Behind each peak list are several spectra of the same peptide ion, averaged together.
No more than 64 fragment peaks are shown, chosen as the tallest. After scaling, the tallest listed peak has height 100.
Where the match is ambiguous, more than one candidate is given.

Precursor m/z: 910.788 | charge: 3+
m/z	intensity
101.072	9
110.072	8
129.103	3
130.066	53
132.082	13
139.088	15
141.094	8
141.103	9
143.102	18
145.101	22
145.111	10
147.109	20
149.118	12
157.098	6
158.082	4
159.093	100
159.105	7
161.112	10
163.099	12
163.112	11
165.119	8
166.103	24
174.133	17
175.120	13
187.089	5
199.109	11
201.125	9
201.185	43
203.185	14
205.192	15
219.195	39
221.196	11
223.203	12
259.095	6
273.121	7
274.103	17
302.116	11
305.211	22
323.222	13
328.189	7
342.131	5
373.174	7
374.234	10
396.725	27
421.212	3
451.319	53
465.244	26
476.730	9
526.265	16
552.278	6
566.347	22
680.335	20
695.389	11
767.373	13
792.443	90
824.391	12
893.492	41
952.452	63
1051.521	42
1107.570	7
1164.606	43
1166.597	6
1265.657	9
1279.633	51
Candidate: (+304.21)-C(+57.02)SQSGQVLDWTGDVTPEDK(+304.21)
Match confidence: almost certain
PTMs: an iTRAQ 8-plex tag on the N-terminus, carbamidomethylation on C1 and an iTRAQ 8-plex tag on K19; Share of listed intensity explained: 59%; Bonds covered: 15 of 18; Order taken from the database: T11-V14
Fragment ions:
101.072	9	immonium Q
110.072	8	unassigned
129.103	3	unassigned
130.066	53	unassigned
132.082	13	unassigned
139.088	15	unassigned
141.094	8	unassigned
141.103	9	unassigned
143.102	18	unassigned
145.101	22	unassigned
145.111	10	unassigned
147.109	20	unassigned
149.118	12	unassigned
157.098	6	unassigned
158.082	4	unassigned
159.093	100	immonium W
159.105	7	unassigned
161.112	10	unassigned
163.099	12	unassigned
163.112	11	unassigned
165.119	8	unassigned
166.103	24	unassigned
174.133	17	unassigned
175.120	13	unassigned
187.089	5	unassigned
199.109	11	int(TP)
201.125	9	int(VT)
201.185	43	unassigned
203.185	14	unassigned
205.192	15	unassigned
219.195	39	unassigned
221.196	11	unassigned
223.203	12	unassigned
259.095	6	unassigned
273.121	7	int(QSG)
274.103	17	int(TGD)
302.116	11	int(DW)
305.211	22	tag ion
323.222	13	unassigned
328.189	7	int(VLD)
342.131	5	int(PED)
373.174	7	int(TGDV)
374.234	10	unassigned
396.725	27	y4++
421.212	3	unassigned
451.319	53	y1+
465.244	26	b1+
476.730	9	unassigned
526.265	16	unassigned
552.278	6	b2+
566.347	22	y2+
680.335	20	b3+
695.389	11	y3+
767.373	13	b4+
792.443	90	y4+
824.391	12	b5+
893.492	41	y5+
952.452	63	b6+
1051.521	42	b7+
1107.570	7	unassigned
1164.606	43	b8+
1166.597	6	unassigned
1265.657	9	y9+
1279.633	51	b9+

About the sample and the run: Sample source (organism): Escherichia coli. Acquired with HCD fragmentation.